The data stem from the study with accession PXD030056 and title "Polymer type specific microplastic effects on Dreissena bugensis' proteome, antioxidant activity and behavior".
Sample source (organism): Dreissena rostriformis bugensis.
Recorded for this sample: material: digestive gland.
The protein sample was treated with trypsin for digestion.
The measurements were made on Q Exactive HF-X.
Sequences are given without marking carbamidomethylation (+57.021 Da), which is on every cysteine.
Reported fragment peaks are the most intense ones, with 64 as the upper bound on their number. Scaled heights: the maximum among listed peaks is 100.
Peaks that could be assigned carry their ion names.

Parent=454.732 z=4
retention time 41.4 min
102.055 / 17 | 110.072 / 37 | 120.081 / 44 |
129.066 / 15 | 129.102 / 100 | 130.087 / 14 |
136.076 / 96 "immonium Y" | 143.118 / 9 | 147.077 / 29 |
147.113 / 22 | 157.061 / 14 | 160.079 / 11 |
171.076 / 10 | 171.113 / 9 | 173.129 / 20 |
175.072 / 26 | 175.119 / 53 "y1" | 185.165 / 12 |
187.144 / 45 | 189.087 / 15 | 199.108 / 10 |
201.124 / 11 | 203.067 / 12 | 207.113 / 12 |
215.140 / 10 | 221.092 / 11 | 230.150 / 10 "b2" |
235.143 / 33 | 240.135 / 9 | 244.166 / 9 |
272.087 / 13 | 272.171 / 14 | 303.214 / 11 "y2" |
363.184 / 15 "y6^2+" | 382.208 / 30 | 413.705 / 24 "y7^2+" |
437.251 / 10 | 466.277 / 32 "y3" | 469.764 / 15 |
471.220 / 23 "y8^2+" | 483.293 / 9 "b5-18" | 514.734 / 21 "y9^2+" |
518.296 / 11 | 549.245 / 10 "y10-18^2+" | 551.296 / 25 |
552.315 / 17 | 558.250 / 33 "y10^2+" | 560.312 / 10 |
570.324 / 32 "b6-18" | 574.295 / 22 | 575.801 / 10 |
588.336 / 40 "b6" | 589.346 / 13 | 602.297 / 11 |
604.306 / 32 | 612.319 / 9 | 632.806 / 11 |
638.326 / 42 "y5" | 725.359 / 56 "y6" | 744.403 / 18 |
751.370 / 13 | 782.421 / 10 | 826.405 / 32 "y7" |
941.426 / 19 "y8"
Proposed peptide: KTLGTSISSDTSGDYKR (confidence 99%)
PTMs: none | Chemical formula: C75H126N22O30 | Monoisotopic mass: 1814.9010 Da | Cleavages seen: 11 of 16 | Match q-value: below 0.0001 | Residues the ladder does not order: K1-T2, L3-S6, G13-D14